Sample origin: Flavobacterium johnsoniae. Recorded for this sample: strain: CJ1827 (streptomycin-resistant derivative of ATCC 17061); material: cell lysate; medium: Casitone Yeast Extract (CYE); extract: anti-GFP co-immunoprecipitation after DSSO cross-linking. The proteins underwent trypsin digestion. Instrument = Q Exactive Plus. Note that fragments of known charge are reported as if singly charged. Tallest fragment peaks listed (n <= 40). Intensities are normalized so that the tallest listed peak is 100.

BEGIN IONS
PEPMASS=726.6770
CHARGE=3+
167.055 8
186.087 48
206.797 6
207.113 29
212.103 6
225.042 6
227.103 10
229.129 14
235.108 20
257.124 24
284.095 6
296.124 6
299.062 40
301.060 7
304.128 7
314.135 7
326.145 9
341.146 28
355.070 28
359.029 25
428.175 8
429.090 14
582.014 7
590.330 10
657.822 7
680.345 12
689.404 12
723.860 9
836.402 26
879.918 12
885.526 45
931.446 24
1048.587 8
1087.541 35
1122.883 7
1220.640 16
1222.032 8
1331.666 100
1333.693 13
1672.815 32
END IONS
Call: GGAAYSPENPFGVNHTAFWR - 0.90
PTMs: none; Elemental formula: C100H136N28O28; Precursor mass error: +0.6 ppm; Share of listed intensity explained: 48%; Backbone bonds with an ion: 8 of 19; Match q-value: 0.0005; From protein: Endonuclease/exonuclease/phosphatase domain-containing protein (Fjoh_3412, A5FED8); Protein positions: 323-342; Taxon: Flavobacterium johnsoniae
Fragment matches: 186.087: b3, 229.129: a4, 257.124: b4, 296.124: int(SPE-H2O), 314.135: int(SPE), 341.146: int(PEN), 428.175: int(SPEN), 657.822: y11-NH3++, 680.345: y5, 836.402: y14++, 879.918: y15++, 931.446: y7, 1087.541: y9, 1331.666: y11